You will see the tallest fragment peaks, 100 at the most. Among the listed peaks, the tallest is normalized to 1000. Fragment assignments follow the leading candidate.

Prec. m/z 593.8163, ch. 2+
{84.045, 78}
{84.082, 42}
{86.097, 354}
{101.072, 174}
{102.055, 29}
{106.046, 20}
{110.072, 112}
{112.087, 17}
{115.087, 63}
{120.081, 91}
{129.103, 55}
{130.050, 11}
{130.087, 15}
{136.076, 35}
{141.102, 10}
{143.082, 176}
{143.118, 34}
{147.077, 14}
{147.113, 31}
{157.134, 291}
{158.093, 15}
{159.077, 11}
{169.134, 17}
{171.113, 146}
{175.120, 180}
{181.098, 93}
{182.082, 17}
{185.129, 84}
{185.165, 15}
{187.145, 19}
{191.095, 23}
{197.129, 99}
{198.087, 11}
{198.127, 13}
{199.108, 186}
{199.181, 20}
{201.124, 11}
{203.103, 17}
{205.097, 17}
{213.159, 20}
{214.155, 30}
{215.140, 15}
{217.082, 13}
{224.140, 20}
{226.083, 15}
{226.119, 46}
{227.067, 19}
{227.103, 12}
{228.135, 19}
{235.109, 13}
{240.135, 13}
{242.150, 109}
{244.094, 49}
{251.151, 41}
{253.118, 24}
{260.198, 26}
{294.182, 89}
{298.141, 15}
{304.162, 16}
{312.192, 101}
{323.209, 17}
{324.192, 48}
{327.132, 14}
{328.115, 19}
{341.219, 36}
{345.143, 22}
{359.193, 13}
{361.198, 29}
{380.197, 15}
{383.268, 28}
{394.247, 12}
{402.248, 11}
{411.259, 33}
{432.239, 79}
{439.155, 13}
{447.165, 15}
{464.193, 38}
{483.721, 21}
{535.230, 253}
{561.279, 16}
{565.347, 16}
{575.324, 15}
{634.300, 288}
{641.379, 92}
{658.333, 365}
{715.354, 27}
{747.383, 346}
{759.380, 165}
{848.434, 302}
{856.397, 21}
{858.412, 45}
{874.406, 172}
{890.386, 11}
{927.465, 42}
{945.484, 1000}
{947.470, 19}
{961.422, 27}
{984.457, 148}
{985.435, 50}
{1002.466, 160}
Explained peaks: y1 +R 175.120, y2 +E 304.162, y3 +C(cam) 464.193, y4 +A 535.230, y5 +V 634.300, y6 +L 747.383, y7 +T 848.434, y8 +P 945.484, b2 +AA 143.082, b3 +V 242.150, y1-NH3 158.093, y3-NH3 447.165, b3-H2O 224.140, a2 115.087, a3 214.155, internal-AV-CO 143.118, internal-VP-CO 169.134, internal-AV 171.113, internal-PT-H2O 181.098, internal-LV-CO 185.165, internal-TL-CO 187.145, internal-VP 197.129, internal-PT 199.108, internal-LV 213.159, internal-TL 215.140, internal-PTL-H2O 294.182, internal-PTL 312.192, internal-VPTL 411.259, imm(E-H2O) 84.045, imm(L/I) 86.097, imm(E) 102.055, imm(R-NH3) 112.087
Likeliest peptide: AAVPTLVAC(cam)ER, near certain, 99%
PTMs: carbamidomethylation on C9 | Elemental formula: C50H87N15O16S | Monoisotopic mass: 1185.6176 Da | Bond coverage: 9 of 10 | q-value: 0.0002 | From protein: Large ribosomal subunit protein bL32 (rpmF, A0ABY3YXE6) | Protein positions: 22-32 | Species: Streptomyces rimosus | Residues the ladder does not order: none

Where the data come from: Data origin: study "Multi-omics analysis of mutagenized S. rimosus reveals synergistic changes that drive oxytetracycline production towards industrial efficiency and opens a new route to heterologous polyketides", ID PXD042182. Organism: Streptomyces rimosus subsp. rimosus. Recorded for this sample: material: cells. The digesting enzyme was trypsin. The instrument in this experiment was Q Exactive HF. Processing: isotope clusters collapsed and converted to charge 1; other peaks left as measured.